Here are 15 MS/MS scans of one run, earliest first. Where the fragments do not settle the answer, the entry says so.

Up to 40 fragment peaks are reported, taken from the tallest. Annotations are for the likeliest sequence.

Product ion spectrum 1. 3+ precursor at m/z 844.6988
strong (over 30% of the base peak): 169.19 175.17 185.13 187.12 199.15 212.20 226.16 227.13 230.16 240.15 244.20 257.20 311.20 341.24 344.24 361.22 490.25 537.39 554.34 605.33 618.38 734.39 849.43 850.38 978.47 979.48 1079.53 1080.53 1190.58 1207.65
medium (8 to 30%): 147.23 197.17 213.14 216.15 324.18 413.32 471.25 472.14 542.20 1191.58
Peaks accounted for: 175.17 y1 +R; 361.22 y2 +W; 490.25 y3 +E; 605.33 y4 +D; 734.39 y5 +E; 849.43 y6 +D; 978.47 y7 +E; 1079.53 y8 +T; 1207.65 y9 +Q; 244.20 b2 +DK; 341.24 b3 +P; 554.34 b5 +VN; 226.16 b2-H2O; 227.13 b2-NH3; 324.18 b3-NH3; 216.15 a2; 850.38 y6 M+1; 979.48 y7 M+1; 1080.53 y8 M+1
Leading candidate: DKPVNPEGEETQQTEDEDEWR with an M+1 precursor 99%
PTMs: none | Cleavages seen: 12 of 20 | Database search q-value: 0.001 | Stretches of unproven order: D1-K2, V4-N5, P6-Q12

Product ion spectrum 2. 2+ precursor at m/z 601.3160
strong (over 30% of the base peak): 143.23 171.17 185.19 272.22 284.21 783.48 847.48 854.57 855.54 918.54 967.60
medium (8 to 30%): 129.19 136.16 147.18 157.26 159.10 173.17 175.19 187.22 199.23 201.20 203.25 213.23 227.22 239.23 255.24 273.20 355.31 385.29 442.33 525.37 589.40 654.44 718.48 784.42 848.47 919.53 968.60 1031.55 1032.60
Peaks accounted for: 175.19 y1 +R; 272.22 y2 +P; 385.29 y3 +L; 442.33 y4 +G; 589.40 y5 +M(+15.99); 718.48 y6 +E; 847.48 y7 +E; 918.54 y8 +A; 1031.55 y9 +I; 171.17 b2 +AV; 284.21 b3 +I; 355.31 b4 +A; 255.24 y2-NH3; 143.23 a2; 848.47 y7 M+1; 919.53 y8 M+1; 1032.60 y9 M+1
Leading candidate: AVIAEEM(+15.99)GLPR 99%
PTMs: oxidation on M7 | Cleavages seen: 9 of 10 | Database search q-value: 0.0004 | Stretches of unproven order: A1-V2

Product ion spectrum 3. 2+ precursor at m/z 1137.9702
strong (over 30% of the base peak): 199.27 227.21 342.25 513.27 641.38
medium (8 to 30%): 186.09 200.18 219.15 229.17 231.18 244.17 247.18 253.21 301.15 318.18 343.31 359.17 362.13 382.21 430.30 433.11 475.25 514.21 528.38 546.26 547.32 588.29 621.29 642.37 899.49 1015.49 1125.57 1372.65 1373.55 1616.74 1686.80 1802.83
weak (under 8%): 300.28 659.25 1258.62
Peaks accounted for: 513.27 y4; 641.38 y5 +K; 899.49 y7 +EE; 1372.65 y11; 1686.80 y14 +ANE; 227.21 b2 +II; 342.25 b3 +D; 588.29 b5 +MD; 659.25 b6 +A; 244.17 y2-NH3; 359.17 y3-NH3; 1125.57 y9-NH3; 1015.49 y17-H2O++; 199.27 a2; 514.21 y4 M+1; 642.37 y5 M+1; 1373.55 y11 M+1
Leading candidate: IIDMDANEDDQDEEKHDEL with an M+1 precursor 85%
PTMs: none | Cleavages seen: 8 of 18 | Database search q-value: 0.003 | Stretches of unproven order: M4-D5, N7-E8, D9-D12, H16-L19

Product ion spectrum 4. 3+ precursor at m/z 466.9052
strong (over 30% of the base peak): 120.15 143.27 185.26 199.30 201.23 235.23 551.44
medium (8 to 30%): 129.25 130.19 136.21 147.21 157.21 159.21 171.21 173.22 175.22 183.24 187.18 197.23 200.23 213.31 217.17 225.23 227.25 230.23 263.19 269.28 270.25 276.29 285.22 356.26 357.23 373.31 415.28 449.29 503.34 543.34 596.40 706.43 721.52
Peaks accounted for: 269.28 y2 +HL; 356.26 y3 +S; 503.34 y4 +F; 551.44 y10++; 227.25 b2 +LI; 185.26 b4++ +AA; 199.30 a2; 270.25 a3 or b6-H2O++; 120.15 F immonium
Leading candidate: LIAASTDSHFSHL 75%

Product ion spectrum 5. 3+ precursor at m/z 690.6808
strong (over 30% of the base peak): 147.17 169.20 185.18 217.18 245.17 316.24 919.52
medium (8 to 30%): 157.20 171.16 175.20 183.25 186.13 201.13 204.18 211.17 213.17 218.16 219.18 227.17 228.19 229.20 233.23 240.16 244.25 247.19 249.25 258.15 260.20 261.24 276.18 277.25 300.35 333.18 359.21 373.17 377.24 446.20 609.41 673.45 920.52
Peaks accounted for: 147.17 y1 +K; 276.18 y2 +E; 377.24 y3 +T; 919.52 y8; 245.17 b2 +IM; 316.24 b3 +A; 258.15 y2-H2O; 359.21 y3-H2O; 227.17 b2-H2O; 217.18 a2; 920.52 y8 M+1
Leading candidate: IMAISGPTHELPSQETTEK with an M+1 precursor 80%

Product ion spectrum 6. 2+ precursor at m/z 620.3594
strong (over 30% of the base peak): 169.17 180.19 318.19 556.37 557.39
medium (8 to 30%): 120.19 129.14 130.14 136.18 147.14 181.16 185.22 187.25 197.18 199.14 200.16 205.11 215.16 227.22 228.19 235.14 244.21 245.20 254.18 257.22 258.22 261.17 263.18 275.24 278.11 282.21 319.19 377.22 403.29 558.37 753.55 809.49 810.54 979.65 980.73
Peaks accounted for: 147.14 y1 +K; 275.24 y2 +Q; 556.37 y5 +PAI; 809.49 y8 +GPV; 979.65 y10 +GI; 261.17 b2 +IM(+15.99); 318.19 b3 +G; 129.14 y1-H2O; 257.22 y2-H2O; 258.22 y2-NH3; 403.29 a4
Leading candidate: IM(+15.99)GIGPVPAIQK 99%
PTMs: oxidation on M2 | Cleavages seen: 6 of 11 | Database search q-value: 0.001 | Stretches of unproven order: I1-M2, G5-V7, P8-I10

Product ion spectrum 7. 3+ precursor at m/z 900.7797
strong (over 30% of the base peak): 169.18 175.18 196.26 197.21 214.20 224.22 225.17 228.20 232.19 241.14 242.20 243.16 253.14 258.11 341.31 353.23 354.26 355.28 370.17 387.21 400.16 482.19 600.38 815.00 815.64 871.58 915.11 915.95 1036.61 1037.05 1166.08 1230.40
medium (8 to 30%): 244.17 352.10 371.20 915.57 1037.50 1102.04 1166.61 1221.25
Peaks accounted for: 175.18 y1 +R; 232.19 y2 +G; 600.38 y6; 815.00 y16++; 871.58 y17++ +L; 915.11 y18++ +S; 1036.61 y20++ +NE; 242.20 b2 +QL; 370.17 b3 +Q; 224.22 b2-H2O; 352.10 b3-H2O; 353.23 b3-NH3; 214.20 a2 or y2-H2O
Leading candidate: QLQEENESLASQLAATTERPAAEGR with an M+1 precursor 85%
PTMs: none | Cleavages seen: 9 of 24 | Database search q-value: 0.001 | Stretches of unproven order: Q1-L2, N6-E7, A10-R19, P20-E23

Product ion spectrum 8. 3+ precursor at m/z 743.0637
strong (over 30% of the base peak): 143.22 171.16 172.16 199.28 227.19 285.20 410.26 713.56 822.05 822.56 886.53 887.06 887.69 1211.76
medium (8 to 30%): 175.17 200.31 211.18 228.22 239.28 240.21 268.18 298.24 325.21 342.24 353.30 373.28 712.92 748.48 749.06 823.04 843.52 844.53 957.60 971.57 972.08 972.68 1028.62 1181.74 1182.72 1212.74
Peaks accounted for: 175.17 y1 +R; 1211.76 y10; 712.92 y12++ +GR; 748.48 y13++ +A; 822.05 y14++ +F; 886.53 y15++ +E; 971.57 y17++ +GL; 1028.62 y18++ +N; 171.16 b2 +GL; 285.20 b3 +N; 342.24 b4 +G; 373.28 y3-NH3; 268.18 b3-NH3; 325.21 b4-NH3; 143.22 a2; 1212.74 y10 M+1
Leading candidate: GLNGLEFAGRPQNLQLQSQR with an M+1 precursor 90%
PTMs: none | Cleavages seen: 9 of 19 | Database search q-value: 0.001 | Stretches of unproven order: G1-L2, G9-R10, P11-Q19

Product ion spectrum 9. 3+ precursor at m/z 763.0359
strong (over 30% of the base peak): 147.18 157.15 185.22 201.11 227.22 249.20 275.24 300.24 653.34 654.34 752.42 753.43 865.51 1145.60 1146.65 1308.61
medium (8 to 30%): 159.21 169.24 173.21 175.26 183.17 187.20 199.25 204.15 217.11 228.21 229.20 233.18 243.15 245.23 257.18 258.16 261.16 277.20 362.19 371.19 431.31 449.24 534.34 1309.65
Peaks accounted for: 147.18 y1 +K; 275.24 y2 +Q; 362.19 y3 +S; 449.24 y4 +S; 653.34 y6 +GF; 752.42 y7 +V; 865.51 y8 +L; 277.20 b2 +YI; 1145.60 b9; 1308.61 b10 +Y; 257.18 y2-H2O; 258.16 y2-NH3; 431.31 y4-H2O; 249.20 a2; 654.34 y6 M+1; 1146.65 b9 M+1; 1309.65 b10 M+1
Leading candidate: YITEHEQEDYLLVGFSSQK with an M+1 precursor 99%
PTMs: none | Cleavages seen: 10 of 18 | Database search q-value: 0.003 | Stretches of unproven order: Y1-I2, T3-D9, G14-F15

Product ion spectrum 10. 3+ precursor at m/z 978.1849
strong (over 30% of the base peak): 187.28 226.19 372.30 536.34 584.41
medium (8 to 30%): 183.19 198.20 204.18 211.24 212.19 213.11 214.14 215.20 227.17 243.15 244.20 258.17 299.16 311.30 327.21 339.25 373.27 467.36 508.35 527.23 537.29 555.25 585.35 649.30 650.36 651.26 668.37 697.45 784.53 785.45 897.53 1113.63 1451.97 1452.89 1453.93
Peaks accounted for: 372.30 y3 +PQK; 244.20 y4++ +D; 584.41 y5 +P; 697.45 y6 +I; 784.53 y7 +S; 897.53 y8 +I; 1113.63 y10 +SE; 1451.97 y13 +PIQ; 215.20 b2 +TI; 258.17 y2-NH3; 198.20 b2-NH3; 187.28 a2; 373.27 y3 M+1; 585.35 y5 M+1; 785.45 y7 M+1
Leading candidate: TISNNQTSVPKPNVPIQSEISIPDPQK with an M+1 precursor 85%
PTMs: none | Cleavages seen: 9 of 26 | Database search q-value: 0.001 | Stretches of unproven order: T1-I2, S3-V14, P15-Q17, S18-E19, P25-K27

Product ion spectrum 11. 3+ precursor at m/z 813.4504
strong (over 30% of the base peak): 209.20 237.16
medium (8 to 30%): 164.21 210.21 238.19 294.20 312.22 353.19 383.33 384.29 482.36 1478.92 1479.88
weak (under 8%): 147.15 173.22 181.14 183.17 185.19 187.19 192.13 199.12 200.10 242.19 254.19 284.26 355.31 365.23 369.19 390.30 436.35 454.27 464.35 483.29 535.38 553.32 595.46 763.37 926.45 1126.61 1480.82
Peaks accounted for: 147.15 y1 +K; 390.30 y4 +GSV; 763.37 y7 +EED; 926.45 y8 +Y; 1126.61 y10 +TV; 1478.92 y14; 237.16 b2 +HV; 209.20 a2; 1479.88 y14 M+1
Leading candidate: HVPTLAVLKPGVVTVYEEDGSVK with an M+1 precursor 90%
PTMs: none | Cleavages seen: 7 of 22 | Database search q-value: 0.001 | Stretches of unproven order: H1-V2, P3-K9, P10-V13, T14-V15, E17-D19, G20-V22

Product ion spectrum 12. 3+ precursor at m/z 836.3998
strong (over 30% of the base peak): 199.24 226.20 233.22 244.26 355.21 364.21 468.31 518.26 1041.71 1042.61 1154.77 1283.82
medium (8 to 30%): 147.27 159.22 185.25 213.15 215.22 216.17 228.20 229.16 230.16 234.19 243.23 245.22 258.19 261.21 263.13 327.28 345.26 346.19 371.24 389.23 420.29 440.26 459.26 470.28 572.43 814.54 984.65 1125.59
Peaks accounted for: 147.27 y1 +K; 420.29 y3 +WS; 518.26 b5; 1125.59 b10; 213.15 b2-H2O; 159.22 W immonium
Leading candidate: ETSSLHINNEISGIDNTFNWSK with an M+1 precursor 60%

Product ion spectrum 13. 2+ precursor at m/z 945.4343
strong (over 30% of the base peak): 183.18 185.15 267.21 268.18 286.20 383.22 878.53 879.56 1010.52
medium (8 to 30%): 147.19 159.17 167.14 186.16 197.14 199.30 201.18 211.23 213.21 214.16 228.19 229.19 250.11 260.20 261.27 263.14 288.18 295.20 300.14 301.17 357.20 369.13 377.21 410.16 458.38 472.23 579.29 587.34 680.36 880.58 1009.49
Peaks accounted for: 147.19 y1 +K; 377.21 y3 +TE; 579.29 y5 +TT; 680.36 y6 +T; 878.53 y8 +PT; 1009.49 y9 +M; 295.20 b2 +FF; 410.16 b3 +D; 267.21 a2; 159.17 W immonium
Leading candidate: FFDPSTWMPTTTTTEK 99%
PTMs: none | Cleavages seen: 8 of 15 | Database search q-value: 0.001 | Stretches of unproven order: P4-W7, P9-T10, T14-E15

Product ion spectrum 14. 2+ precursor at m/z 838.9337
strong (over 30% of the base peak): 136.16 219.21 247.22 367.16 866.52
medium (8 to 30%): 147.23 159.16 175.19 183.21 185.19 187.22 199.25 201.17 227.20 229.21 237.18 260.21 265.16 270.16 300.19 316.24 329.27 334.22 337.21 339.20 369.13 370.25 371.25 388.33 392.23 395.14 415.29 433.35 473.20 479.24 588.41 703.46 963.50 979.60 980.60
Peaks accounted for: 147.23 y1 +K; 260.21 y2 +I; 388.33 y3 +Q; 588.41 y5 +AE; 703.46 y6 +D; 866.52 y7 +Y; 979.60 y8 +I; 247.22 b2 +FV; 370.25 y3-H2O; 229.21 b2-H2O; 392.23 b3-H2O; 219.21 a2; 136.16 Y immonium; 980.60 y8 M+1
Leading candidate: FVYTSVIYDAEQIK with an M+1 precursor 99%
PTMs: none | Cleavages seen: 8 of 13 | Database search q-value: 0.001 | Stretches of unproven order: F1-V2, Y3-V6, A10-E11

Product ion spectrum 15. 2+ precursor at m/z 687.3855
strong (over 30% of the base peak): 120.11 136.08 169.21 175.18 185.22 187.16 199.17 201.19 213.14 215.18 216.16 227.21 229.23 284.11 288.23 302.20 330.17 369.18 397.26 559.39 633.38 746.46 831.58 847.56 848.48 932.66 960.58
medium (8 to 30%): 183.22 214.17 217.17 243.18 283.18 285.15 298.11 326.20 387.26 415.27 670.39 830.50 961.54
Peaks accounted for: 175.18 y1 +R; 559.39 y5; 830.50 y8 +SAL; 215.18 b2 +VD; 330.17 b3 +D; 187.16 a2; 302.20 a3; 415.27 a4
Leading candidate: VDDLTSALGILTR 70%

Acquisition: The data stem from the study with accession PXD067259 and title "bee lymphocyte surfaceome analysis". Taxonomy: Apis mellifera. Sample conditions: material: hemocytes; extract: cell-surface tryptic shaving peptides. Proteolytic enzyme: trypsin. Fragmentation: HCD; instrument: Orbitrap Exploris 240. MS2 resolution: low (0.5 m/z tolerance).